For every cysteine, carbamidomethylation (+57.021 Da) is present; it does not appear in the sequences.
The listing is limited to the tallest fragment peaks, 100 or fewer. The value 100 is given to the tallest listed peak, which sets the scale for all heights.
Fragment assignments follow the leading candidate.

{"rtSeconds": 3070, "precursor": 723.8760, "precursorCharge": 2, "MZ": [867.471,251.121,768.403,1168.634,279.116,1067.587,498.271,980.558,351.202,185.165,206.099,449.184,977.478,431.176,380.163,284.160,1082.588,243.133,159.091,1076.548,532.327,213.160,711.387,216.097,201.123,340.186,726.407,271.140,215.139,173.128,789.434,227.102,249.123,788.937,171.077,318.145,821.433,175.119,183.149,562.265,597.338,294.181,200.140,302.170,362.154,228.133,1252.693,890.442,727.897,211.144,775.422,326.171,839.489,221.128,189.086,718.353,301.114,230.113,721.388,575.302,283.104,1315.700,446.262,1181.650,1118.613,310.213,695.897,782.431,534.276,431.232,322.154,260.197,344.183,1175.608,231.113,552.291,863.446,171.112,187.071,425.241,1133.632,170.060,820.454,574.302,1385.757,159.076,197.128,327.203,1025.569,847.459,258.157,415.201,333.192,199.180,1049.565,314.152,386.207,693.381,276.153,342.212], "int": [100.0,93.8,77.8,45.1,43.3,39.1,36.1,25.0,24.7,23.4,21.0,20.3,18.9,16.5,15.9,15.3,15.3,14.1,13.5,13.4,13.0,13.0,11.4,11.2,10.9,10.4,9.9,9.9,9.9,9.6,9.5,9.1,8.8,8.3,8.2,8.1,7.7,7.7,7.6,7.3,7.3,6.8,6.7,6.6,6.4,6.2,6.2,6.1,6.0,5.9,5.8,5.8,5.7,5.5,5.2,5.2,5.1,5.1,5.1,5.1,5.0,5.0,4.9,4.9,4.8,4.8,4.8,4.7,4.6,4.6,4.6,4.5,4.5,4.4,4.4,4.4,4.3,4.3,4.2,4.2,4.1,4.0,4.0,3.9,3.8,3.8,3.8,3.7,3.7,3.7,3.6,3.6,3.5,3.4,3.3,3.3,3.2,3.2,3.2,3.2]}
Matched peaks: [(294.181, "y(2) +FK"), (351.202, "y(3) +G"), (498.271, "y(4) +F"), (597.338, "y(5) +V"), (711.387, "y(6) +N"), (768.403, "y(7) +G"), (867.471, "y(8) +V"), (980.558, "y(9) +I"), (1067.587, "y(10) +S"), (1168.634, "y(11) +T"), (1315.700, "y(12) +F"), (279.116, "b(2) +MF"), (380.163, "b(3) +T"), (333.192, "y(3)-H2O"), (362.154, "b(3)-H2O"), (449.184, "b(4)-H2O"), (562.265, "b(5)-H2O"), (718.353, "b(7)-H2O"), (251.121, "a(2)"), (171.077, "internal TS-H2O"), (173.128, "internal SI-CO"), (185.165, "internal IV-CO"), (189.086, "internal TS"), (201.123, "internal SI"), (213.160, "internal IV"), (221.128, "internal FT-CO"), (231.113, "internal FT-H2O"), (249.123, "internal FT"), (271.140, "internal VGN"), (284.160, "internal TSI-H2O"), (302.170, "internal TSI")]
Proposed sequence: MFTSIVGNVFGFK
Conf.: 0.99
Elemental formula: C69H103N15O17S; Calculated monoisotopic mass: 1445.7377 Da; Error: -0.2 ppm; Intensity explained: 61%; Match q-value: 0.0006; Observed mass: 1445.737 Da; Specificity: one end was not made by the enzyme

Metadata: The sample material stems from Nicotiana benthamiana. Conditions of this sample: material: leaf; treatment: biotin labelling; time: 30 min; extract: streptavidin enrichment of biotinylated proteins. enzyme=trypsin. Fragmentation: HCD; instrument: Q Exactive.